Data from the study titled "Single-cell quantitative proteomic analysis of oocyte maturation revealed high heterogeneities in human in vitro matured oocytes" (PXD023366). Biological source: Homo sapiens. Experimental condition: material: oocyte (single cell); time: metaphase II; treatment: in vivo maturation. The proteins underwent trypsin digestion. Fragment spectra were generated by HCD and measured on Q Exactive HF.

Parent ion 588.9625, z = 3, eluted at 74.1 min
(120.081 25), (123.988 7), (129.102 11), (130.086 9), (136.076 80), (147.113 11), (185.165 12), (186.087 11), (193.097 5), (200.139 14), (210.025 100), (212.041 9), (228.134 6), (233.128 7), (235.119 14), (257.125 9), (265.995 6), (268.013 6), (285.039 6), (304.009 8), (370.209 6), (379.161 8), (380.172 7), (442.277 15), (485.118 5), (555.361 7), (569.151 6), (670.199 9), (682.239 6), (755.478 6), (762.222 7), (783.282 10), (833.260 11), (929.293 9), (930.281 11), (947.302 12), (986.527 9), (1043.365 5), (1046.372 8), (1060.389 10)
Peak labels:
y1 +K 147.113
y8 986.527
b2 +HP 235.119
y1-H2O 129.102
y1-NH3 130.086
y2-H2O 200.139
b3-H2O 380.172
imm. F 120.081
imm. Y 136.076
Top candidate: HPYFYAPELLFFAK and a sodium ion in place of a proton (+21.982 Da), position not fixed by the fragments 0.40
Observed mass: 1763.866 Da